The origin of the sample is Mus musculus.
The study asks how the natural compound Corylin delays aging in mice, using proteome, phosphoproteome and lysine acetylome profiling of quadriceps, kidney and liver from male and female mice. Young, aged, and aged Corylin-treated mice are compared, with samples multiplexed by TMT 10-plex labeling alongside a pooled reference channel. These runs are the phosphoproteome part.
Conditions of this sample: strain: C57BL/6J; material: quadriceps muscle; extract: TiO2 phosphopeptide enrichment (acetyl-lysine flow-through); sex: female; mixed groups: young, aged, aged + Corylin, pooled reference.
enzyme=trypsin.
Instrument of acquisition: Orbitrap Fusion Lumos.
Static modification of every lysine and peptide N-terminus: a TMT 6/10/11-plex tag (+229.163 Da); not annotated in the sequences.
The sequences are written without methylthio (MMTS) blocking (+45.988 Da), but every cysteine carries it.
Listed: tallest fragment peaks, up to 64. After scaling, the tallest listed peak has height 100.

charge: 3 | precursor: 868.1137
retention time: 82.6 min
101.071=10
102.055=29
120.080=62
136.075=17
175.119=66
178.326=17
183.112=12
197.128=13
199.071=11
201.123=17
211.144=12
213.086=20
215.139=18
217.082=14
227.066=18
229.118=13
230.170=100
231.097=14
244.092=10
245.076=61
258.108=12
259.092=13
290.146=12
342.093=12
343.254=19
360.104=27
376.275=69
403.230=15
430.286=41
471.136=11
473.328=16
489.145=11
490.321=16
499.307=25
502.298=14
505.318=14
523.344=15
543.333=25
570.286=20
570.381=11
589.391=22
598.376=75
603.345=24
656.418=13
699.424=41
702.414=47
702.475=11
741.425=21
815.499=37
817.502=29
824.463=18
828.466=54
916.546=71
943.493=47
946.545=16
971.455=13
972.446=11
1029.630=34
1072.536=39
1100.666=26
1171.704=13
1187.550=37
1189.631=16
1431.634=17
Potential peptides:
#1 FLVLDEADGLLSQGYSDFIN[+0.9840]R, 95%
Elemental formula: C115[13C]4H181N26[15N]O38; Calculated mass: 2601.3165 Da; Matched intensity: 26%; Protein: ATP-dependent RNA helicase DDX1 (Ddx1, Q91VR5); Protein positions: 366-386
Fragment annotation:
mz,ion
101.071,Q immonium
102.055,E immonium
120.080,F immonium
136.075,Y immonium
175.119,y1+
230.170,intact tag
290.146,y2+
403.230,y3+
490.321,b2+
589.391,b3+
702.475,b4+
817.502,b5+
946.545,b6+
972.446,y8+
1189.631,b9+